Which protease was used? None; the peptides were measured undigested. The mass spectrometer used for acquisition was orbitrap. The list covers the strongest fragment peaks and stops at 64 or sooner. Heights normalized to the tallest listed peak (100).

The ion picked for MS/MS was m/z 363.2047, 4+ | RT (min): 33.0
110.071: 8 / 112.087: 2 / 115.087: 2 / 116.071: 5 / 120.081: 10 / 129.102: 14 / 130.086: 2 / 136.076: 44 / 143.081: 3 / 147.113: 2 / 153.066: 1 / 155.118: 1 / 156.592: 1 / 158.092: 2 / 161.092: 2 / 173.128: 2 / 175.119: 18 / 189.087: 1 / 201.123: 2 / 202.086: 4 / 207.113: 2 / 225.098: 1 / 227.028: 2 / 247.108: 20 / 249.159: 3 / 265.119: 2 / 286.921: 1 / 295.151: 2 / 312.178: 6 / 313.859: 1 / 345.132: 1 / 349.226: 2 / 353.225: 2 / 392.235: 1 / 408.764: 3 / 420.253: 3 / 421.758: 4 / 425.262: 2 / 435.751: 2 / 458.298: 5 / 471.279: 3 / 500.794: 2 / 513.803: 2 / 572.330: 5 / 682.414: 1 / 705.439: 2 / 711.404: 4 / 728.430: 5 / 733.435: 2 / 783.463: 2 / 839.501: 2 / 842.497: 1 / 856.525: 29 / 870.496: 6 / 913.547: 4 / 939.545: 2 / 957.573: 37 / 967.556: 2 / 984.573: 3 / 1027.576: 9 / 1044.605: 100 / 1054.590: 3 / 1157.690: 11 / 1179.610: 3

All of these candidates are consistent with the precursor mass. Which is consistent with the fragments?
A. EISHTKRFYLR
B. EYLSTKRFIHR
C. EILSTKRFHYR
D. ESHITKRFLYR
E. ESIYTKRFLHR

B: EYLSTKRFIHR.

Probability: 99%
Peaks accounted for: imm(H) 110.071, imm(R-17) 112.087, imm(F) 120.081, imm(Y) 136.076, y2(2+) 156.592, y1-17 158.092, int(ST-28) 161.092, int(LS-28) 173.128, y1 175.119, int(ST) 189.087, int(LS) 201.123, a2 265.119, y2-17 295.151, y2 312.178, y6-17(2+) 420.253, y3 425.262, y8-18(2+) 513.803, y4 572.330, y5-17 711.404, y5 728.430, y6-17 839.501, y6 856.525, y7 957.573, y8-17 1027.576, y8 1044.605, y9 1157.690